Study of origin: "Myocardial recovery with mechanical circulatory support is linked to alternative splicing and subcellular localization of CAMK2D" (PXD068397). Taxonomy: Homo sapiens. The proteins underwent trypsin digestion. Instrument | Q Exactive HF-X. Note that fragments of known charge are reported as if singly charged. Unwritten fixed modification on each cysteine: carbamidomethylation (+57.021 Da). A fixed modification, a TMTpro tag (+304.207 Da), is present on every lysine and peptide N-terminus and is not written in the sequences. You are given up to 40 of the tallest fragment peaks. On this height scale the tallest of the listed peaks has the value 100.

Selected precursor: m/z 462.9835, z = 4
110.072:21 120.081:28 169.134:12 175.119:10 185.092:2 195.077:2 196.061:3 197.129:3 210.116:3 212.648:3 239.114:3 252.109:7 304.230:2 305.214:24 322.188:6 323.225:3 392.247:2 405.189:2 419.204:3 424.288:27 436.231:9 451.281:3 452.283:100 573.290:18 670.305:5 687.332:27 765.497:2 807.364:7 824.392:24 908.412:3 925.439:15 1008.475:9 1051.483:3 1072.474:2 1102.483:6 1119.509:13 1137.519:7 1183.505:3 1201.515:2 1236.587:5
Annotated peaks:
* 175.119 = y1 +R
* 322.188 = y2 +F
* 436.231 = y3 +N
* 573.290 = y4 +H
* 687.332 = y5 +N
* 824.392 = y6 +H
* 925.439 = y7 +T
* 1072.474 = y8 +M[Oxidation]
* 1201.515 = y9 +E
* 452.283 = b1 +F
* 419.204 = y3-NH3
* 670.305 = y5-NH3
* 807.364 = y6-NH3
* 908.412 = y7-NH3
* 1008.475 = y8-CH4SO
* 1137.519 = y9-CH4SO
* 1183.505 = y9-H2O
* 1236.587 = y10-CH4SO
* 424.288 = a1
* 169.134 = int. PV-CO
* 197.129 = int. PV
* 239.114 = int. TH
* 252.109 = int. HN
* 110.072 = immonium H
* 120.081 = immonium F
* 305.214 = intact tag
Candidate peptides:
1) FPVEM[Oxidation]THNHNFR, confident
PTMs: oxidation on M5
Bond coverage: 10 of 11
Source protein: Heparin cofactor 2 (SERPIND1, P05546)
Protein positions: 303-314
Species: Homo sapiens